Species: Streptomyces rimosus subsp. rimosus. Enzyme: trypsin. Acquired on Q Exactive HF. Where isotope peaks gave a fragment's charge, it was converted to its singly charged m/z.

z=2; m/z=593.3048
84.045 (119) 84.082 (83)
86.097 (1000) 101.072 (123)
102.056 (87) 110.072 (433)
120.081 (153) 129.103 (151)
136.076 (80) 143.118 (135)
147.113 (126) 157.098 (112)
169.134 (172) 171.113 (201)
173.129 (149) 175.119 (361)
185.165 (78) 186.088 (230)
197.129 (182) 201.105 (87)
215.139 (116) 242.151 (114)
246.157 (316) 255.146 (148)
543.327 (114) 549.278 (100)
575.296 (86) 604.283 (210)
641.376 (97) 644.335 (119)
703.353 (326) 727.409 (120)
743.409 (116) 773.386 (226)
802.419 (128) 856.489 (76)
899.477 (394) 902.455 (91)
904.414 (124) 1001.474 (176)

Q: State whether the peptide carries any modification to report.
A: No reportable modification.

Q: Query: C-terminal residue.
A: Arginine, symbol R.

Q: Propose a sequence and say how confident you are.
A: ANTPVVGWDAR
Match probability: 99%

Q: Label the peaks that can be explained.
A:
  899.48 y8
  175.12 y1
  703.35 y6
  246.16 y2
  186.09 b2
  604.28 y5
  802.42 y7
  549.28 y10-NH3^2

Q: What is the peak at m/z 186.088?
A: The peak at m/z 186.088 belongs to b2, i.e. the first 2 residues (AN), charge 1+.

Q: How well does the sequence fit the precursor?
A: m/z calculated: 593.3042. Resulting error: +1.0 ppm.